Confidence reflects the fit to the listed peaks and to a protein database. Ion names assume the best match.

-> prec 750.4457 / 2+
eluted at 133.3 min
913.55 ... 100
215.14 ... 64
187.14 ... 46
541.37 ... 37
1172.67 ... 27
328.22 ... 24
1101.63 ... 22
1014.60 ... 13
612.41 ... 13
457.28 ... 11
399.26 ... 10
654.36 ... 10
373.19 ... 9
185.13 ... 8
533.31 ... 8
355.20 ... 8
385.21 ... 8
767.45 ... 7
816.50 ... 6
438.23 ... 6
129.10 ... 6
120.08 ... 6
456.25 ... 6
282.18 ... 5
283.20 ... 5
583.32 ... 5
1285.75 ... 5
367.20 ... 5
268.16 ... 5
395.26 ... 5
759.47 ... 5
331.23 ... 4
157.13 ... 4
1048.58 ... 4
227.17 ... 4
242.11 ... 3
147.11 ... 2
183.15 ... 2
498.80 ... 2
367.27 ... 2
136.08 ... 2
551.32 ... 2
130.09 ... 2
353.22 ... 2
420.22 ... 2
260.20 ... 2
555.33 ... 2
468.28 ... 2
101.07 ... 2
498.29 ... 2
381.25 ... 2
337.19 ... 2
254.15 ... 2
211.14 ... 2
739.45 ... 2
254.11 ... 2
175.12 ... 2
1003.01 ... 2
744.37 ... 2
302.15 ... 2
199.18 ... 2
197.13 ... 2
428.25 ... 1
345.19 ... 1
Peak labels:
mz,ion
120.08,imm. F
129.10,y1-H2O
130.09,y1-NH3
147.11,y1
157.13,int. IA-CO
183.15,int. PI-CO
185.13,int. IA
187.14,a2
197.13,b2-H2O
199.18,int. LI-CO
211.14,int. PI
215.14,b2
227.17,int. LI
260.20,y2
282.18,int. API
302.15,int. PGF
328.22,b3
331.23,y3
353.22,int. APIA
373.19,int. PGFA
381.25,b4-H2O
395.26,int. PIAL
399.26,b4
457.28,y9²⁺
468.28,b5-H2O
498.80,y10-H2O²⁺
541.37,y5
551.32,y11²⁺
583.32,int. PGFAPI
612.41,y6
759.47,y7
816.50,y8
913.55,y9
1014.60,y10
1101.63,y11
1172.67,y12
1285.75,y13
Top hit: TLIASTPGFAPIALK
P(correct): 0.99
Mods: none
Chemical formula: C71H118N16O19
Calculated monoisotopic mass: 1498.8759 Da
Error: +0.6 ppm
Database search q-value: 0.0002
Protein: DNA-directed RNA polymerase subunit alpha (rpoA, B9L6T7)
Location: 45-59
Neutral mass: 1498.877 Da
Stretches of unproven order: T1-L2, P11-I12

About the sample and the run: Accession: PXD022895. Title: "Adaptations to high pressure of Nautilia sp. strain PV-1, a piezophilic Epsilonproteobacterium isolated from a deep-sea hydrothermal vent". Sample organism: Nautilia sp. PV-1. Conditions of this sample: strain: PV-1; material: cells; genome: NZ_CP026530. enzyme=trypsin. Source instrument: Q Exactive HF.